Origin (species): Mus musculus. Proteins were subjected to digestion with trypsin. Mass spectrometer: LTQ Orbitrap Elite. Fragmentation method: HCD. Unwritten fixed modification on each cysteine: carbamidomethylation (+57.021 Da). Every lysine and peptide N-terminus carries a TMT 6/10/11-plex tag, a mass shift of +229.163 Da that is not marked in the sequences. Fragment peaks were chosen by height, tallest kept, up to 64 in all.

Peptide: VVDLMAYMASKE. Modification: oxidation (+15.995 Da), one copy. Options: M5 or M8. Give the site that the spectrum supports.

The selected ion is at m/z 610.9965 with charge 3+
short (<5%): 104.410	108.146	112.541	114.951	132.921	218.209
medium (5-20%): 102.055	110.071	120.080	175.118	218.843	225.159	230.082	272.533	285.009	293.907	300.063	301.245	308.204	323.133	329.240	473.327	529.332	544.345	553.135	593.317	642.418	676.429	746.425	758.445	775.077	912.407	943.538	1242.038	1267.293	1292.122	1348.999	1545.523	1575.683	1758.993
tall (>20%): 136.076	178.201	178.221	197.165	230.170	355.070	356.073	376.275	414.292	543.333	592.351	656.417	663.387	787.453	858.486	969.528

The modification is assigned to M8: VVDLMAYM[+15.9949]ASKE. What is seen for b5 at 787.453 and b6 at 858.486 fits M8 and does not fit M5.

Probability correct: 0.99
Peaks accounted for:
592.351,y3
663.387,y4
329.240,b1
543.333,b3
656.417,b4
787.453,b5
858.486,b6
746.425,y5-CH4SO
301.245,a1
102.055,Imm-E
136.076,Imm-Y
230.170,tag ion